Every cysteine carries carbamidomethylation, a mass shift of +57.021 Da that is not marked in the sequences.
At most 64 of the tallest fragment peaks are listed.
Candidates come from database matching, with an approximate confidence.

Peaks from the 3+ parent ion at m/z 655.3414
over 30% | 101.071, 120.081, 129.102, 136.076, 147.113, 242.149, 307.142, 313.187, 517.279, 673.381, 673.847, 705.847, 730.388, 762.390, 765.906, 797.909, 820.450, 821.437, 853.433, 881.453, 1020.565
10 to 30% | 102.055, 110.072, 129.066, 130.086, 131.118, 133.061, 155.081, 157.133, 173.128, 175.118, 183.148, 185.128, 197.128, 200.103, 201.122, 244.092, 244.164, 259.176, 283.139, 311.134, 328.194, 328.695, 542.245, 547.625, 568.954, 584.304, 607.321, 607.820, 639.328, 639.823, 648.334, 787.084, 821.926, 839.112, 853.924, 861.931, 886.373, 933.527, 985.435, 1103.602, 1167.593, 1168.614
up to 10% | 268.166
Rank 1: GALQAIDQM(ox)SLFRPLCK
Confidence: 0.99
Mods: oxidation on M9; Calculated mass: 1963.0019 Da; Precursor error: +0.2 ppm; Bond coverage: 14 of 16; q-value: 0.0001; Source protein: 2-hydroxyacyl-CoA lyase 2 (Ilvbl, Q8BU33); Organism: Mus musculus
Marked peaks:
ion	m/z
a2	101.071
imm(F)	120.081
b2	129.066
y1-H2O	129.102
y1-NH3	130.086
y1	147.113
internal-AL-CO	157.133
internal-SL-CO	173.128
internal-AL	185.128
internal-QA	200.103
internal-SL	201.122
b3	242.149
internal-DQ	244.092
y2	307.142
internal-ALQ	313.187
y4	517.279
y9++	584.304
y10-H2O++	639.328
y10-NH3++	639.823
y10++	648.334
y5	673.381
y11-CH4SO++	673.847
y11++	705.847
y12-CH4SO++	730.388
y12++	762.390
y13-CH4SO++	765.906
y13++	797.909
y6	820.450
y14++	861.931
y7	933.527
y8	1020.565
y9-CH4SO	1103.602
y9	1167.593

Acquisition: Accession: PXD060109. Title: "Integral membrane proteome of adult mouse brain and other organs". The sample under study is from Mus musculus. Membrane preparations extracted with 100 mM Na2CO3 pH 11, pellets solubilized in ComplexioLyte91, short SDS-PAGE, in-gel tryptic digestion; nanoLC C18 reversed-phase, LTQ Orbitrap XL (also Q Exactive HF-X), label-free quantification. Recorded for this sample: genotype: wild type; material: intestine; extract: integral membrane fraction (carbonate-extracted); time: adult. Peptides were generated by digestion with trypsin.